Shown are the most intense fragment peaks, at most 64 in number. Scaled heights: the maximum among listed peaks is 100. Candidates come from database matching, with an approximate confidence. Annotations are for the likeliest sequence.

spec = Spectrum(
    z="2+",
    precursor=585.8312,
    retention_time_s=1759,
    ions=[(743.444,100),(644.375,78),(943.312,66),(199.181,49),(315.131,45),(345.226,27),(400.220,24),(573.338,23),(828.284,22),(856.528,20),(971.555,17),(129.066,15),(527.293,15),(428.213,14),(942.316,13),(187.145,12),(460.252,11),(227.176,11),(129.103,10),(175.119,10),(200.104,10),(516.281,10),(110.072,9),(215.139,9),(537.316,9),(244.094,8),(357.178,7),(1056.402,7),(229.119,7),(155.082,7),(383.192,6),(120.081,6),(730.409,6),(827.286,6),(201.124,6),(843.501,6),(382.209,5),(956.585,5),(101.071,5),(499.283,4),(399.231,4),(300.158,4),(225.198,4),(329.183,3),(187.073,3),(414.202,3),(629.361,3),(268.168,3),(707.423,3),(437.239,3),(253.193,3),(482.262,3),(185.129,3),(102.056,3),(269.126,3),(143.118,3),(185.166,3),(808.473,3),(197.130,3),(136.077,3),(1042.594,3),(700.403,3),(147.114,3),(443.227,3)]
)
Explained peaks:
101.071 a2
129.066 b2
175.119 y1
185.129 int AI
187.073 int AD
200.104 b3
201.124 int DI-28
229.119 int DI
244.094 int GAD
300.158 int ADI
315.131 b4
345.226 y3
357.178 int GADI
400.220 a5
428.213 b5
443.227 y4-17
460.252 y4
573.338 y5
644.375 y6
743.444 y7
856.528 y8
971.555 y9
1042.594 y10
Putative IDs:
#1 AGADIVAIDGLR, probability 99%
Modifications: none
Precursor mass error: +6.3 ppm
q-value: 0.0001
Neutral mass: 1169.648 Da
Order not fixed by the main ion series: A1-G2, G10-L11

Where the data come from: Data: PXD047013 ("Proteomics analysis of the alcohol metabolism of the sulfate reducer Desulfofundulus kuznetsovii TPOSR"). Source species: Desulfofundulus sp. TPOSR. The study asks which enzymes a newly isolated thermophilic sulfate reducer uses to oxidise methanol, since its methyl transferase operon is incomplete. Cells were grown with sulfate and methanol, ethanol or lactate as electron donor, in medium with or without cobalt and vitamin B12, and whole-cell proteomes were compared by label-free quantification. Conditions of this sample: strain: TPOSR (DSM 110707); genome: GCF_011393055.1; material: cells; treatment: lactate (20 mM) as electron donor; time: mid-exponential phase. Enzyme used for proteolysis: trypsin. The instrument was Orbitrap Exploris 480, and the fragmentation method was HCD.